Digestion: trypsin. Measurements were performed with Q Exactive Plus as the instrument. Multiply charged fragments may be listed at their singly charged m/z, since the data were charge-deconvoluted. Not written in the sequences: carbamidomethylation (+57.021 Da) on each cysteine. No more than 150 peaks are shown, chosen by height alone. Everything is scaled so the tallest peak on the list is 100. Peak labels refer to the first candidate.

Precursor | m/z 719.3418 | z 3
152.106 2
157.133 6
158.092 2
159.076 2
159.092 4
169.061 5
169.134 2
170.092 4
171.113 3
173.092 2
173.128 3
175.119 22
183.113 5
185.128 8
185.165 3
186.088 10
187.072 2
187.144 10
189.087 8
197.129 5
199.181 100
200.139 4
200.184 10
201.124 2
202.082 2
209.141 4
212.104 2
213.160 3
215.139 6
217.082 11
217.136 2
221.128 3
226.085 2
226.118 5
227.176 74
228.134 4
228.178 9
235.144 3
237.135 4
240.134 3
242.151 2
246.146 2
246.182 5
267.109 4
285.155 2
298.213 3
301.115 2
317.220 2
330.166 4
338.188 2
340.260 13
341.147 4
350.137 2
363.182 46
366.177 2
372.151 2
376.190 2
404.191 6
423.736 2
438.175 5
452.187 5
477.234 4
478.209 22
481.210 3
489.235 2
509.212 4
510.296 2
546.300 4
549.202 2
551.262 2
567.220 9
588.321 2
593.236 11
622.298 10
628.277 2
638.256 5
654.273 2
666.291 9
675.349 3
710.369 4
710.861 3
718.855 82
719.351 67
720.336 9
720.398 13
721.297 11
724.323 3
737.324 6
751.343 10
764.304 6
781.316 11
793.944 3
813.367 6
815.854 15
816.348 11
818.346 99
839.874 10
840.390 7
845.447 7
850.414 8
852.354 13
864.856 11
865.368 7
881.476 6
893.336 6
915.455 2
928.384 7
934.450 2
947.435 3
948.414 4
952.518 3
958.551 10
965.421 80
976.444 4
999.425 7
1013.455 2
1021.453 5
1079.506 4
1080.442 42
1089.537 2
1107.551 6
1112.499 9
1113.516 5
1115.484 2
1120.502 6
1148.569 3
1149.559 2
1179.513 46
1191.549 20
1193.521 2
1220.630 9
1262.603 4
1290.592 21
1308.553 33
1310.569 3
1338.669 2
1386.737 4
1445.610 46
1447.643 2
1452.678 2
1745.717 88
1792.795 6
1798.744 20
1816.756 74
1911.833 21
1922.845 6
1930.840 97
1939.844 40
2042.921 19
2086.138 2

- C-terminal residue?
  Arginine, written R.

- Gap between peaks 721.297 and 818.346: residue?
  That is a gap of 97.049, so it matches proline (P) (residue mass 97.053).

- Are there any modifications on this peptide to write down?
  Yes. To be listed: deamidation on N5.

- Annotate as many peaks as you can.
  175.12 → y1
363.18 → y3
478.21 → y4
593.24 → y5
721.30 → y6
818.35 → y7
965.42 → y8
1080.44 → y9
1179.51 → y10
1308.55 → y11
1445.61 → y12
815.85 → y14^2+
1745.72 → y15
1816.76 → y16
2042.92 → y18
227.18 → b2
340.26 → b3
1338.67 → b12
158.09 → y1-17
864.86 → y15-17^2+
1798.74 → y16-18
1911.83 → y17-18
1013.46 → y18-17^2+
199.18 → a2
157.13 → int. LA-28
159.08 → int. AN[+0.9840]-28
185.13 → int. LA
186.09 → int. GQ
187.07 → int. AN[+0.9840]
226.12 → int. PQ
267.11 → int. HE
298.21 → int. LLA
301.12 → int. N[+0.9840]GQ
341.15 → int. PQD
366.18 → int. HEV
372.15 → int. AN[+0.9840]GQ
438.18 → int. N[+0.9840]GQH
452.19 → int. GQHE
200.18 → a2 M+1
228.18 → b2 M+1

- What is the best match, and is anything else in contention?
  LLLAN[+0.9840]GQHEVDFPQDDGMR
Confidence: 98%

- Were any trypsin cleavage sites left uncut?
  No site was missed.

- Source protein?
  L-serine dehydratase (WP5S18C02_28520, A0A6S5JLH0), residues 96 to 114; number of other genes with the same peptide: 2.

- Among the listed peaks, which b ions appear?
  b2, b3 and b12.

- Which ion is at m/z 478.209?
  m/z: 478.209 | Ion: y4 | Description: the last 4 residues (DGMR), charge 1+